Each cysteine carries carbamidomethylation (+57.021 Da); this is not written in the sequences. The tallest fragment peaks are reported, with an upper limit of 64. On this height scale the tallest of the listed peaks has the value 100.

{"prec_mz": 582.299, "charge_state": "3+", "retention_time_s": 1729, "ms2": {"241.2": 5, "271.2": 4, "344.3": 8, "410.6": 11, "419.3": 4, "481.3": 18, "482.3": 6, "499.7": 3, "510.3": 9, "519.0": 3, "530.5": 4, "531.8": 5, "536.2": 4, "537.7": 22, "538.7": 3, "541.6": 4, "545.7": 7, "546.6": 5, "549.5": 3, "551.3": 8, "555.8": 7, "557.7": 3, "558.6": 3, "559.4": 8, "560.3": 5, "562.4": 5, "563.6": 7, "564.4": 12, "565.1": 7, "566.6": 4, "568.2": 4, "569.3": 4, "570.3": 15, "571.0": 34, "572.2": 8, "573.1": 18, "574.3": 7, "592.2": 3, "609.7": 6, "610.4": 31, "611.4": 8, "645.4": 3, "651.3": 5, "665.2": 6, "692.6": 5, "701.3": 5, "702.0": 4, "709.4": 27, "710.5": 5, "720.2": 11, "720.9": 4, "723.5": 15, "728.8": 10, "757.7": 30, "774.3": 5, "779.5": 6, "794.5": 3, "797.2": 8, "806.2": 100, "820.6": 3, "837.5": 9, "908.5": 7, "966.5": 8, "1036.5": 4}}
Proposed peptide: K(+6.02)PGQSFQEQVEHYR(+6.02) (confidence 99%)
Mods: a heavy SILAC label on K1 and a heavy SILAC label on R14
Theoretical neutral mass: 1743.8731 Da
Matched intensity: 51%
Bonds covered: 10 of 13
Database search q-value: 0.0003
Source protein: U2 snRNP-associated SURP motif-containing protein (U2surp, Q6NV83)
Protein positions: 866-879
Organism: Mus musculus
Peak identities:
| m/z | ion |
|---|---|
| 271.2 | b(3)-H2O |
| 344.3 | y(2) |
| 481.3 | y(3) |
| 482.3 | y(3) iso1 |
| 519.0 | b(9)++ |
| 537.7 | y(13)+++ |
| 610.4 | y(4) |
| 611.4 | y(4) iso1 |
| 651.3 | b(6) |
| 709.4 | y(5) |
| 710.5 | y(5) iso1 |
| 728.8 | y(11)++ |
| 757.7 | y(12)++ |
| 779.5 | b(7) |
| 806.2 | y(13)++ |
| 837.5 | y(6) |
| 908.5 | b(8) |
| 966.5 | y(7) |
| 1036.5 | b(9) |

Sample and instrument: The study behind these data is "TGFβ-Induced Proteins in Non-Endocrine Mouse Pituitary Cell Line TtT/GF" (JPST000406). The sample material stems from Mus musculus. Conditions of this sample: strain: TtT/GF; material: cultured cells; silac mix: vehicle (light) and TGFβ (heavy); fraction: fraction 16. Proteolysis was carried out with trypsin. MS/MS acquired on LTQ Orbitrap. Fragments were measured at unit resolution, so match them within 0.5 m/z.